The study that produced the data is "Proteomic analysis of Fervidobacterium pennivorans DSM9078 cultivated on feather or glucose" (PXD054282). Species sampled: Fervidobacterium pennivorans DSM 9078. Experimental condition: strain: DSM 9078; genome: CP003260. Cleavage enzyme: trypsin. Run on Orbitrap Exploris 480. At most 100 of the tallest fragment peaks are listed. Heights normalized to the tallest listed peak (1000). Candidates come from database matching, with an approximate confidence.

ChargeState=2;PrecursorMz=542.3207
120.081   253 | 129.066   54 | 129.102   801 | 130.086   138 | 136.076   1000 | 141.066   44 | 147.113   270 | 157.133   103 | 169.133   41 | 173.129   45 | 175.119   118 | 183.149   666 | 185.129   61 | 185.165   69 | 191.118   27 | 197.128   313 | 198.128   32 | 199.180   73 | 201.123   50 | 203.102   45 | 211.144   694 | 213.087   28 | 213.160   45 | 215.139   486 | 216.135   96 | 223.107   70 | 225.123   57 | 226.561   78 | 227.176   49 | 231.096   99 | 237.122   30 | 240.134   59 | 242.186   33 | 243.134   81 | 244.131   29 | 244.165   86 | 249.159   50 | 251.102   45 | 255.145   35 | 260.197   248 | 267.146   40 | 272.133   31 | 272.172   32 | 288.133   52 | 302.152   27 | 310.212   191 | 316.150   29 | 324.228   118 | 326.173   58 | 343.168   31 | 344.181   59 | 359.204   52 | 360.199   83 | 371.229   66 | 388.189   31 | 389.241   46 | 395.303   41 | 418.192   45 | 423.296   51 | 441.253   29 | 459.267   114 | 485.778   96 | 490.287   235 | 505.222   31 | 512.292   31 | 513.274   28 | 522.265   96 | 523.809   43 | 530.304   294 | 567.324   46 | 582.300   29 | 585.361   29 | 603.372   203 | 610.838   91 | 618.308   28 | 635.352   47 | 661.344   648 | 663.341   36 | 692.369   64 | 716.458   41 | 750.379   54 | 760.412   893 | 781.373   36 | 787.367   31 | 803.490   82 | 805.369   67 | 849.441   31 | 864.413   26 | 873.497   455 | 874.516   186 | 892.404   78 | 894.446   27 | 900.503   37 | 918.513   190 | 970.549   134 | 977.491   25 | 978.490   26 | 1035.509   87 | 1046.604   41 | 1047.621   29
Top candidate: LPIVMAVANR, probability 99%
Modifications: none
Monoisotopic mass: 1082.6270 Da
Precursor error: -0.2 ppm
Explained intensity: 38%
Bond coverage: 8 of 9
Source protein: Pyruvate synthase subunit PorA (Ferpe_1201, H9UCP6)
Protein's organism: Fervidobacterium pennivorans
Identified fragments: 175.119: y1+, 183.149: a2+, 211.144: b2+, 272.133: y2-NH3+, 302.152: internal VMA, 310.212: internal PIV, 324.228: b3+, 343.168: y3-NH3+, 360.199: y3+, 395.303: a4+, 423.296: b4+, 441.253: y4-H2O+, 459.267: y4+, 485.778: y9++, 512.292: internal PIVMA, 513.274: y5-NH3+, 530.304: y5+, 661.344: y6+, 760.412: y7+, 873.497: y8+, 970.549: y9+
Probably mixed in: ELYSSKDSLLTELK, 3+, precursor 542.63. Ions: 147.113: y1+, 243.134: b2+, 260.197: y2+, 389.241: y3+, 490.287: y4+, 603.372: y5+, 716.458: y6+, 803.490: y7+, 918.513: y8+, 1046.604: y9+